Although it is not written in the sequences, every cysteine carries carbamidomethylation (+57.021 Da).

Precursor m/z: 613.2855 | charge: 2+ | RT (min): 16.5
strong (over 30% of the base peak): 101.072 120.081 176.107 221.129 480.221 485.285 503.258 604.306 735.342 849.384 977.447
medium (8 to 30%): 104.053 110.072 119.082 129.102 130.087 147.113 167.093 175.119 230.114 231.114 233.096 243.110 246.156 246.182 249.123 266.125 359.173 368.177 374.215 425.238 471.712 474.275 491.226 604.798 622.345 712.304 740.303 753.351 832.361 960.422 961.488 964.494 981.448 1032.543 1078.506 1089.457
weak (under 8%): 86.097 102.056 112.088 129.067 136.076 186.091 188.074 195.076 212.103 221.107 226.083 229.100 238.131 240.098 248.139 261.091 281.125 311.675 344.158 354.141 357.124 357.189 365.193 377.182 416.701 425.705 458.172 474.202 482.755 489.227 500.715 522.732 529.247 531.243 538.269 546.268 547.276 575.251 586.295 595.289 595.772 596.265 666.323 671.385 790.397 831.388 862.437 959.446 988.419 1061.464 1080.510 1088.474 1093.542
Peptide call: FTQNMTEQAR, secure, 99%
Chemical formula: C50H80N16O18S
Calculated monoisotopic mass: 1224.5557 Da
Error: +0.6 ppm
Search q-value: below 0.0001
Source protein: Photorhabdus luminescens subsp. laumondii TTO1 complete genome segment 2/17 (plu0363, Q7N9H3)
Position in protein: 183-192
Observed mass: 1224.556 Da
Order not shown by the fragments: F1-T2
Annotation: 175.119 [y1 +R], 246.156 [y2 +A], 374.215 [y3 +Q], 503.258 [y4 +E], 604.306 [y5 +T], 735.342 [y6 +M], 368.177 [y6(2+)], 849.384 [y7 +N], 977.447 [y8 +Q], 489.227 [y8(2+)], 249.123 [b2 +FT], 377.182 [b3 +Q], 491.226 [b4 +N], 357.189 [y3-NH3], 586.295 [y5-H2O], 832.361 [y7-NH3], 959.446 [y8-H2O], 960.422 [y8-NH3], 480.221 [y8-H2O(2+)], 1061.464 [y9-NH3], 531.243 [y9-NH3(2+)], 231.114 [b2-H2O], 359.173 [b3-H2O], 474.202 [b4-NH3], 221.129 [a2], 212.103 [int. TQ-H2O], 230.114 [int. TQ], 233.096 [int. MT], 243.110 [int. QN], 344.158 [int. TQN], 101.072 [imm Q], 102.056 [imm E], 104.053 [imm M], 112.088 [imm R-NH3], 120.081 [imm F]

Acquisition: This one is from Photorhabdus laumondii. Protease: trypsin. Note that the instrument was Q Exactive.